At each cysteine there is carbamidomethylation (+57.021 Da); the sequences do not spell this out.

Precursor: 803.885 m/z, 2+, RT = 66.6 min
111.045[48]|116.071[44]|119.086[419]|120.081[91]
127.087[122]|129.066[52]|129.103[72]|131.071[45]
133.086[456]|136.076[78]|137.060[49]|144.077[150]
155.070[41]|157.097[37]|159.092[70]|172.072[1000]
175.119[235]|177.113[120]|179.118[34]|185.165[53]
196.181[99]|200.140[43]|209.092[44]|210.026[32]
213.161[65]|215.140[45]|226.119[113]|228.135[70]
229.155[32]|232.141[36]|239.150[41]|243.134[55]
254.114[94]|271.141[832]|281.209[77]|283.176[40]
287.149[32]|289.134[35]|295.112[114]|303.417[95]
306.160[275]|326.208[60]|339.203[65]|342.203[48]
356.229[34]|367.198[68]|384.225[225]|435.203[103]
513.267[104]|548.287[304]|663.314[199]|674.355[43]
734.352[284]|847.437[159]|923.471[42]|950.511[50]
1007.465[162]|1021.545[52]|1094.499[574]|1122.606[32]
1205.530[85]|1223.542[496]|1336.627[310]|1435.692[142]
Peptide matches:
#1 [+43.0058]-QVLESCLADLEMR, probable
Modifications: carbamylation on the N-terminus
Explained intensity: 67%
Backbone bonds with an ion: 12 of 12
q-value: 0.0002
Protein: CBS domain-containing protein (NITINOP_1780, A0A0S4KQN3)
Protein positions: 100-112
Stretches of unproven order: none
Ion assignments:
a1	144.077
b1	172.072
y1	175.119
int VL-CO	185.165
int VL	213.161
int LE-CO	215.140
int LE	243.134
b2-NH3	254.114
b2	271.141
y2-NH3	289.134
y2	306.160
int VLE	342.203
a3	356.229
b3-NH3	367.198
b3	384.225
y3	435.203
b4	513.267
y4	548.287
y5	663.314
y6	734.352
y7	847.437
y8	1007.465
y9	1094.499
y10-H2O	1205.530
y10	1223.542
y11	1336.627
y12	1435.692

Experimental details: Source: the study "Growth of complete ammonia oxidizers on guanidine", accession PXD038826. The origin of the sample is Candidatus Nitrospira inopinata. Proteins were subjected to digestion with trypsin. Setup: Q Exactive HF, HCD.